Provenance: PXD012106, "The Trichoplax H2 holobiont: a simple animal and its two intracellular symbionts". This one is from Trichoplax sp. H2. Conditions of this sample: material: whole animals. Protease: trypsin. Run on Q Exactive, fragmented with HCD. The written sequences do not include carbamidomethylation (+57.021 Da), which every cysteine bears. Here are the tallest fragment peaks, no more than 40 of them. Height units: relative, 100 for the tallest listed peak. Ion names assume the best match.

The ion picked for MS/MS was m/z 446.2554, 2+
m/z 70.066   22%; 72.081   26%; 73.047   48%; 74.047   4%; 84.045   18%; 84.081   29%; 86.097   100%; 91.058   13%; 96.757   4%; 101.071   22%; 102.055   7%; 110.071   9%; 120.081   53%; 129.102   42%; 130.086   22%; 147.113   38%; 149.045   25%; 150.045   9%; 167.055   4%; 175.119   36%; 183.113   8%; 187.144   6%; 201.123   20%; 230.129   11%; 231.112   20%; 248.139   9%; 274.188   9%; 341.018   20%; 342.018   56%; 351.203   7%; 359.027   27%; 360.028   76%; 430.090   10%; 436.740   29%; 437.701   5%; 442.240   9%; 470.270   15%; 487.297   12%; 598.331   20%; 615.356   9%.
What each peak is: 147.11 y1 +K, 351.20 y3 +GF, 442.24 b4, 598.33 b6 +VG, 129.10 y1-H2O, 130.09 y1-NH3, 72.08 imm. V, 84.08 imm. K-NH3, 86.10 imm. L/I, 120.08 imm. F
Likeliest peptide: RGDIVGFK
Confidence: 0.99
Other possibilities: none
PTMs: none
Formula: C40H66N12O11
Theoretical neutral mass: 890.4974 Da
Intensity explained: 38%
Bond coverage: 4 of 7
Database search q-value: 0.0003
Protein match: Lysine--tRNA ligase (TRIADDRAFT_50208, B3RVL3)
Location: 142-149
Residues the ladder does not order: R1-I4